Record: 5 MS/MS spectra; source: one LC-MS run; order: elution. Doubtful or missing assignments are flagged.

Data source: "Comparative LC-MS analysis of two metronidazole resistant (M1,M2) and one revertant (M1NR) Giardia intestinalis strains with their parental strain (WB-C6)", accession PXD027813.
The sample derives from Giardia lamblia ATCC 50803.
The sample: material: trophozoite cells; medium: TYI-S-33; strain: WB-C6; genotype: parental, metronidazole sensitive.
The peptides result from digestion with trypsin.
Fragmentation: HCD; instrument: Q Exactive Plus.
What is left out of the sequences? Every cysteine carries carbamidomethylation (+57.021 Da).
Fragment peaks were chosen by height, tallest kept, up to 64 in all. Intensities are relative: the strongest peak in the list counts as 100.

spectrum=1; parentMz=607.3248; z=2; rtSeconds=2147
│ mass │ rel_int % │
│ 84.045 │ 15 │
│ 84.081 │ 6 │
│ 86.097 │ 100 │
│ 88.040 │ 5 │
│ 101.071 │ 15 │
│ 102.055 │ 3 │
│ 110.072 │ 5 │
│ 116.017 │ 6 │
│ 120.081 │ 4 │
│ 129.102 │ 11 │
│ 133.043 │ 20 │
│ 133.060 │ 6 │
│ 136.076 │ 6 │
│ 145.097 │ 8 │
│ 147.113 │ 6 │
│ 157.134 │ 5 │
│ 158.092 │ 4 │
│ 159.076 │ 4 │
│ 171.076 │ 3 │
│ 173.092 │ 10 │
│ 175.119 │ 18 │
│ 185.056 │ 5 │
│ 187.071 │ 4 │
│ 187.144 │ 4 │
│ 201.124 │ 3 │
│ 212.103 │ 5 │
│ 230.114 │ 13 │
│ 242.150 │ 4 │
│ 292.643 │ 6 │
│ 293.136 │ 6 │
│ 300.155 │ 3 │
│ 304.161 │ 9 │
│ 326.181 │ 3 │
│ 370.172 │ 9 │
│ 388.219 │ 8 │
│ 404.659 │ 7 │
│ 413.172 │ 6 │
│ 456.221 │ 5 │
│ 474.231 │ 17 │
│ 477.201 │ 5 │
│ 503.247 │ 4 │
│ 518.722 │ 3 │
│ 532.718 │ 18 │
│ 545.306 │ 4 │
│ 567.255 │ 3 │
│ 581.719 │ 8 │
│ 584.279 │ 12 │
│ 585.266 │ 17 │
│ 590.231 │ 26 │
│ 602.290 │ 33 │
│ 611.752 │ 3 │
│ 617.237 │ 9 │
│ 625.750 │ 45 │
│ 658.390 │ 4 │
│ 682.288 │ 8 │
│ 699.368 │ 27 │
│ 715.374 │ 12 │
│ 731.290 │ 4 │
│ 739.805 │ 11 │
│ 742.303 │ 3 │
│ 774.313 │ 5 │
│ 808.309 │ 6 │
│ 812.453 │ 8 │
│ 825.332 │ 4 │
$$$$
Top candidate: TATQLPVDGPSK
Est. probability: 0.75
Ions assigned:
imm(L/I): 86.097
y7: 699.368
imm(Q): 101.071
imm(Q-NH3): 84.045
y1-H2O: 129.102
b2: 173.092
y4: 388.219
a2: 145.097
y8: 812.453
imm(K-NH3): 84.081
y1: 147.113
imm(D): 88.040
y5: 503.247

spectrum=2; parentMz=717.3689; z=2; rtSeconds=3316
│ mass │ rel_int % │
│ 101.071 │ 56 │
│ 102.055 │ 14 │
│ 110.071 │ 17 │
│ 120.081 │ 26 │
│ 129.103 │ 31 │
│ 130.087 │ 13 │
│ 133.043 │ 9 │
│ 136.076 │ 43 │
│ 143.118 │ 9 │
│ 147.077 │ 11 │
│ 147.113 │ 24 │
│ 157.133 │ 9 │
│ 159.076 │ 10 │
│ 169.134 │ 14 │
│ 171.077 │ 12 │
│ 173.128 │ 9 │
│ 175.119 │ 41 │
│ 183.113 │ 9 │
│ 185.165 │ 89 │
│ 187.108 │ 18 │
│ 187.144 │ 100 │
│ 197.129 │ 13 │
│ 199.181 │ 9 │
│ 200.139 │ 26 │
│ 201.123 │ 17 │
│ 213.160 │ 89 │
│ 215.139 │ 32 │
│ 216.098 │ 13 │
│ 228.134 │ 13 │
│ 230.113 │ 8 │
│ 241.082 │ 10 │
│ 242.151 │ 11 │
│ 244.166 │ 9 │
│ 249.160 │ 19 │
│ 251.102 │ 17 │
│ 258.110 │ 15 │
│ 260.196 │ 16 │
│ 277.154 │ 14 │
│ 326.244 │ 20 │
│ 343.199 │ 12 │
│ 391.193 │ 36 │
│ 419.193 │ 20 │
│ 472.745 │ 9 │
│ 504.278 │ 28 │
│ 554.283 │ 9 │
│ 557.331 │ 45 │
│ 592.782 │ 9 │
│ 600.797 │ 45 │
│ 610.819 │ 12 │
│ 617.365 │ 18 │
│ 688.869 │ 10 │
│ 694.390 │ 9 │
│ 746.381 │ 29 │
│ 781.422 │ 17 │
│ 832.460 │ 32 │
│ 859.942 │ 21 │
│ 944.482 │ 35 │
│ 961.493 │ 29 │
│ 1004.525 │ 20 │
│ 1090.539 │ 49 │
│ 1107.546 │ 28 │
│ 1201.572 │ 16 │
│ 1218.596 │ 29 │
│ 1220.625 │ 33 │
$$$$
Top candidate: TLQEENTLLSER selected as M+1
Est. probability: 0.99
Modified residues: none; Elemental formula: C59H101N17O24; Source protein: Ankyrin repeat protein 1 (GL50803_005881, A8BHX8)
Ions assigned:
a2: 187.144
imm(Q): 101.071
y9: 1090.539
y10-H2O 2+: 600.797
y1: 175.119
y3: 391.193
b2: 215.139
y7: 832.460
y10: 1218.596
y8: 961.493
y4: 504.278
y5: 617.365
y10-NH3: 1201.572
imm(E): 102.055
b2-H2O: 197.129
b3: 343.199

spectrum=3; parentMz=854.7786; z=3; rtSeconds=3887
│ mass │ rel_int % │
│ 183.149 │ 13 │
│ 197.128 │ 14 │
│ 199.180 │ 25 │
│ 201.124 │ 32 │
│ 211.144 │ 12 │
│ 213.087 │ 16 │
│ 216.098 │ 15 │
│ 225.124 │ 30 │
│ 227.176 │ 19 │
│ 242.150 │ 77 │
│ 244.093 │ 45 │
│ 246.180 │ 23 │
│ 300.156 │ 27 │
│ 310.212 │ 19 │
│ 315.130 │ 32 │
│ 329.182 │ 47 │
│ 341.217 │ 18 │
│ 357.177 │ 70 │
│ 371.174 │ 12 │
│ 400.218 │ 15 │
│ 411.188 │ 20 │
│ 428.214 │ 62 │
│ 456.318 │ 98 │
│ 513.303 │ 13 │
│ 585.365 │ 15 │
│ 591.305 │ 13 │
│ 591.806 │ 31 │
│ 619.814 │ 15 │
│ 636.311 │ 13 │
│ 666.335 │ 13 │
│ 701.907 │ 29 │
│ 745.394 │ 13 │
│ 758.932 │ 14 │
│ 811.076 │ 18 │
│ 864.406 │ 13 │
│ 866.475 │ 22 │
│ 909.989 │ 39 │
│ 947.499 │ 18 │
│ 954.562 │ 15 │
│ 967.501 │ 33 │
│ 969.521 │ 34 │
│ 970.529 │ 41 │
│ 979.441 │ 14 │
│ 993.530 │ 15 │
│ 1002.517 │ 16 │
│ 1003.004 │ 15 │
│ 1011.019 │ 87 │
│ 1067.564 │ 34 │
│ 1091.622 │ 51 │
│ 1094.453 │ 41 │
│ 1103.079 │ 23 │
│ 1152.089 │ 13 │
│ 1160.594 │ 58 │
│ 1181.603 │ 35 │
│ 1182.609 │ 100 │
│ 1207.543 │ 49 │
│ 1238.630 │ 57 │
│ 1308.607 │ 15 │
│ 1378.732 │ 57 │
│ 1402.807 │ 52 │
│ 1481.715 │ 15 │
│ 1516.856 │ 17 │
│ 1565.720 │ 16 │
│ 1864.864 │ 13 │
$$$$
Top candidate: IQDALSDSSQNPTIHQQLEPIVK selected as M+1
Est. probability: 0.99
Modified residues: none; Elemental formula: C110H181N31O39; Source protein: Uncharacterized protein (GL50803_0016761, A0A644EZ98)
Ions assigned:
y4: 456.318
y18 2+: 1011.019
b2: 242.150
b3: 357.177
b4: 428.214
y21 2+: 1160.594
y12: 1402.807
y9: 1091.622
a3: 329.182
QD internal: 244.093
y16 2+: 909.989
y19 2+: 1067.564
y17 2+: 967.501
LS internal: 201.124
QDA internal: 315.130
b2-NH3: 225.124
y12 2+: 701.907
DAL internal: 300.156
y20 2+: 1103.079
y2: 246.180
y15 2+: 866.475
b4-NH3: 411.188
PIV internal: 310.212
y6-NH3 2+: 341.217
y13: 1516.856
y8: 954.562
a4: 400.218
y5: 585.365
SQ internal: 216.098
y13 2+: 758.932
PI-CO internal: 183.149
y21-NH3 2+: 1152.089
PI internal: 211.144

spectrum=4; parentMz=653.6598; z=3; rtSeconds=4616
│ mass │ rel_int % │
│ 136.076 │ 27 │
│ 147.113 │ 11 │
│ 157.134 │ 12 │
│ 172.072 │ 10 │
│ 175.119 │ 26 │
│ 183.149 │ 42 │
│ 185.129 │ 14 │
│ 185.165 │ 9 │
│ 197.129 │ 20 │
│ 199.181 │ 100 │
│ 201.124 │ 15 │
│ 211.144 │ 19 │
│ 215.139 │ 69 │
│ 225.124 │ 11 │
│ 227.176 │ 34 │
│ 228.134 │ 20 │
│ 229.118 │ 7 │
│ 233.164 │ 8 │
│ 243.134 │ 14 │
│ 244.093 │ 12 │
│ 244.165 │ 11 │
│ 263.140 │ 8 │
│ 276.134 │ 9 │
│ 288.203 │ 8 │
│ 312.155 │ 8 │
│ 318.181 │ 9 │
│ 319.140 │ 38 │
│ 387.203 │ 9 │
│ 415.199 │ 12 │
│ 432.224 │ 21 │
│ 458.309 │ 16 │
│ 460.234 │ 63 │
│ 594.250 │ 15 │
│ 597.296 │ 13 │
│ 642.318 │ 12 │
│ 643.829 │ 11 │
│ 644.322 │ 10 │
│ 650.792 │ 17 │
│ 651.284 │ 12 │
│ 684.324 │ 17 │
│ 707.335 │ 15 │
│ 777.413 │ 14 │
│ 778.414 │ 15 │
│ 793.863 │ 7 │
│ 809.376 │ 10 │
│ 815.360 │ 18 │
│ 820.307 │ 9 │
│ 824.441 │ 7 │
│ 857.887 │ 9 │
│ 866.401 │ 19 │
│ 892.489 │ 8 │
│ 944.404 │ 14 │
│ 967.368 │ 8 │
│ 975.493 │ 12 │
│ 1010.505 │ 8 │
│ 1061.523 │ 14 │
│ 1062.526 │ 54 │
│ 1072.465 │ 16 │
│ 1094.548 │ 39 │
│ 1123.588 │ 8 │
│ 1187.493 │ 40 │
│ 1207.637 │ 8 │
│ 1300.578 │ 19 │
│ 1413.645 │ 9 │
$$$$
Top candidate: IINGFLIDQEMSHPGMR selected as M+1
Est. probability: 0.99
Modified residues: none; Elemental formula: C85H136N24O25S2; Source protein: T-complex protein 1 subunit epsilon (GL50803_0011992, E2RTV1)
Ions assigned:
a2: 199.181
y4: 460.234
y10: 1187.493
NGF internal: 319.140
b2: 227.176
y1: 175.119
INGF internal: 432.224
y15 2+: 866.401
y11: 1300.578
y7: 815.360
y11 2+: 650.792
y6: 684.324
y9: 1072.465
y10 2+: 594.250
y12 2+: 707.335
y8: 944.404
y5: 597.296
y14 2+: 809.376
GFL internal: 318.181
y15-NH3 2+: 857.887

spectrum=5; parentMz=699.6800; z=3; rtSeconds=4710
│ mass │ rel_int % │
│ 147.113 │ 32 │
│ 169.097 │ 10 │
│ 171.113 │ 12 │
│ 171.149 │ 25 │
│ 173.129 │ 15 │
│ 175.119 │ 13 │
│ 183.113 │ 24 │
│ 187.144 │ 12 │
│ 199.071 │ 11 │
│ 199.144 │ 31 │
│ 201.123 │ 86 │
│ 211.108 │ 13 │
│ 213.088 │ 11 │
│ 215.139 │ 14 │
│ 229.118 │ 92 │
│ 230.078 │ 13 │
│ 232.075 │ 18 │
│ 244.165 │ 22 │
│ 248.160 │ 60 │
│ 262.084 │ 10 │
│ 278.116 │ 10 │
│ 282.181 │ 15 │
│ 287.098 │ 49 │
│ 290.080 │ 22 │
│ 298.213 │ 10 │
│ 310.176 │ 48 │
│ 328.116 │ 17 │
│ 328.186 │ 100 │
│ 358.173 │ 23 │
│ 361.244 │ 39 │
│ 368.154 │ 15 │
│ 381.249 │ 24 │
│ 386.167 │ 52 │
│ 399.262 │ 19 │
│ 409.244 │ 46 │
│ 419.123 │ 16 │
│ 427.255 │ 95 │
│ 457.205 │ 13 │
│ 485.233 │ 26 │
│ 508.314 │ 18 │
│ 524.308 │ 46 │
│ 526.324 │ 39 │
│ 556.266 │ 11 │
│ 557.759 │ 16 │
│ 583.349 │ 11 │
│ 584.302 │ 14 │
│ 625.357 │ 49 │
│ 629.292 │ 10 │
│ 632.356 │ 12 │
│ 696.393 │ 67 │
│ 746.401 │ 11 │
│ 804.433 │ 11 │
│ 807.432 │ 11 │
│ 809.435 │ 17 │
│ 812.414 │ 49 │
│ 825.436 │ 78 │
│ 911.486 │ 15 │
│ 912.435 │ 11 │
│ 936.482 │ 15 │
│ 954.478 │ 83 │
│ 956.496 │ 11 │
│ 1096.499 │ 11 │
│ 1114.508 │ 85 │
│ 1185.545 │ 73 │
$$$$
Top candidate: EVVVVGGGDVACEEATYLTK selected as M+1
Est. probability: 0.99
Modified residues: only the fixed ones; Elemental formula: C90H146N22O33S; Source protein: Thioredoxin reductase (GL50803_009827, E2RU27)
Ions assigned:
b3: 328.186
b4: 427.255
b2: 229.118
a2: 201.123
y9: 1114.508
y8: 954.478
y7: 825.436
y10: 1185.545
y6: 696.393
y2: 248.160
b9: 812.414
GGGD internal: 287.098
y5: 625.357
b3-H2O: 310.176
b4-H2O: 409.244
y4: 524.308
y3: 361.244
b5: 526.324
y1: 147.113
VV internal: 199.144
VV-CO internal: 171.149
CE internal: 290.080
a4: 399.262
b5-H2O: 508.314
AC internal: 232.075
CEE internal: 419.123
y9 2+: 557.759
b10: 911.486
LT internal: 215.139
GGD internal: 230.078
b2-H2O: 211.108
LT-CO internal: 187.144
VA internal: 171.113
y9-H2O: 1096.499
y7-H2O: 807.432
b6: 583.349
VVV internal: 298.213
CE-CO internal: 262.084